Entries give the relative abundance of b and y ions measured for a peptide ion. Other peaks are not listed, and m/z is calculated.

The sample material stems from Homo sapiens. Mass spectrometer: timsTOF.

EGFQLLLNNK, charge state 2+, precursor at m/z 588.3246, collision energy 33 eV
	462.198  211 (b(4))
	488.283  1000 (y(4))
	601.367  325 (y(5))
	688.366  195 (b(6))
	714.451  285 (y(6))
	801.451  374 (b(7))
	842.509  350 (y(7))
	1029.536  179 (b(9))

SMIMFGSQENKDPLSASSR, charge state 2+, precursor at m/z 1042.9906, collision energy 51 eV
	332.164  635 (b(3))
	463.204  667 (b(4))
	507.252  698 (y(5))
	610.273  802 (b(5))
	620.336  646 (y(6))
	667.294  969 (b(6))
	717.389  1000 (y(7))
	832.416  677 (y(8))
	882.385  219 (b(8))
	1074.554  604 (y(10))
	1368.592  802 (b(12))
	1475.708  448 (y(14))

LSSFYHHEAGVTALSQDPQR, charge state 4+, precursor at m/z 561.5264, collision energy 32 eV
	201.123  483 (b(2))
	400.230  725 (y(3))
	501.227  403 (b(8)(2+))
	515.257  497 (y(4))
	536.746  510 (b(9)(2+))
	565.257  987 (b(10)(2+))
	598.287  215 (b(5))
	614.791  550 (b(11)(2+))
	643.316  879 (y(5))
	700.833  1000 (b(13)(2+))
	730.348  859 (y(6))
	735.346  376 (b(6))
	843.432  248 (y(7))
	872.405  168 (b(7))
	914.469  208 (y(8))
	1001.448  483 (b(8))
	1129.506  429 (b(10))
	1171.607  349 (y(11))
	1228.575  523 (b(11))

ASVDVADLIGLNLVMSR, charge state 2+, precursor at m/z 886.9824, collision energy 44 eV
	262.151  509 (y(2))
	373.172  328 (b(4))
	393.191  284 (y(3))
	472.240  578 (b(5))
	492.260  698 (y(4))
	543.277  388 (b(6))
	605.344  689 (y(5))
	658.304  241 (b(7))
	719.387  689 (y(6))
	832.471  586 (y(7))
	889.492  1000 (y(8))
	1002.576  86 (y(9))
	1115.661  491 (y(10))
	1301.725  457 (y(12))
	1400.793  276 (y(13))
	1515.820  267 (y(14))

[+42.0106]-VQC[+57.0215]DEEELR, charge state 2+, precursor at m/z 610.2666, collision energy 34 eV
	288.203  952 (y(2))
	417.246  675 (y(3))
	545.202  468 (b(4))
	546.288  1000 (y(4))
	674.245  920 (b(5))
	675.331  770 (y(5))
	803.288  437 (b(6))
	932.330  500 (b(7))
	1045.414  230 (b(8))
	1078.447  357 (y(8))

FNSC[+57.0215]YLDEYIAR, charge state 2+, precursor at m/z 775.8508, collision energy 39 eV
	262.119  879 (b(2))
	509.181  576 (b(4))
	522.303  283 (y(4))
	651.346  1000 (y(5))
	672.245  414 (b(5))
	766.373  404 (y(6))
	879.457  202 (y(7))
	1042.520  525 (y(8))
	1202.551  636 (y(9))
	1289.583  636 (y(10))

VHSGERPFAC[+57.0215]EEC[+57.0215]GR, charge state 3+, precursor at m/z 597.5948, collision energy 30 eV
	237.135  424 (b(2))
	324.167  231 (b(3))
	405.647  75 (y(6)(2+))
	571.264  299 (b(10)(2+))
	635.785  324 (b(11)(2+))
	650.256  317 (y(5))
	734.309  598 (y(12)(2+))
	777.825  1000 (y(13)(2+))
	810.287  420 (y(6))
	1125.445  146 (y(9))